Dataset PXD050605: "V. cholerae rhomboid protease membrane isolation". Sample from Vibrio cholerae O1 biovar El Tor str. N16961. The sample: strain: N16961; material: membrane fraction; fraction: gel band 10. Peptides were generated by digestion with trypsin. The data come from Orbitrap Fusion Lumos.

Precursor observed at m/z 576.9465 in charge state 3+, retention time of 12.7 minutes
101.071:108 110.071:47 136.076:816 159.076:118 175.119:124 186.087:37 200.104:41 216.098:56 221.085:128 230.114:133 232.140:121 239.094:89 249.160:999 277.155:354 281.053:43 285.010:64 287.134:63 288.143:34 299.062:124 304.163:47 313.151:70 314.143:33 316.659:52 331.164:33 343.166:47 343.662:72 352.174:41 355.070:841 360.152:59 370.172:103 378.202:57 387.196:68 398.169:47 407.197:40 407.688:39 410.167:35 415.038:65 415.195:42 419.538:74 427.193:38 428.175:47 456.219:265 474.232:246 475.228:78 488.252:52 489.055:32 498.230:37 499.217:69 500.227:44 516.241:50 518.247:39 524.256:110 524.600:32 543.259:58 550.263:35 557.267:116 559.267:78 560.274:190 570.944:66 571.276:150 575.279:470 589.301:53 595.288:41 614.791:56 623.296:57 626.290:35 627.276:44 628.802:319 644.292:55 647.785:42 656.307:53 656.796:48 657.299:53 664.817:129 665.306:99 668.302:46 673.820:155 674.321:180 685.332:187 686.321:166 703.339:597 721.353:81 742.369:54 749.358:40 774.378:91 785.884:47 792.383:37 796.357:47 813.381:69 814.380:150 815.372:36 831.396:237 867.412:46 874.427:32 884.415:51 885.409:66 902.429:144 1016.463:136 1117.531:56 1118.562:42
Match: TGSNIHGLSTEERDGR
Conf.: confident
PTMs: none; Theoretical neutral mass: 1727.8187 Da; Intensity explained: 13%; Bonds covered: 8 of 15; Measured neutral mass: 1727.818 Da
Ions assigned: 628.802 -> y11++, 560.274 -> y10++, 571.276 -> prec-NH3+++, 175.119 -> y1, 232.140 -> y2, 159.076 -> b2, 524.256 -> y14+++, 570.944 -> prec-H2O+++, 360.152 -> b4, 742.369 -> y13++, 316.659 -> y5++, 785.884 -> y14++, 110.071 -> Imm-H, 749.358 -> b14++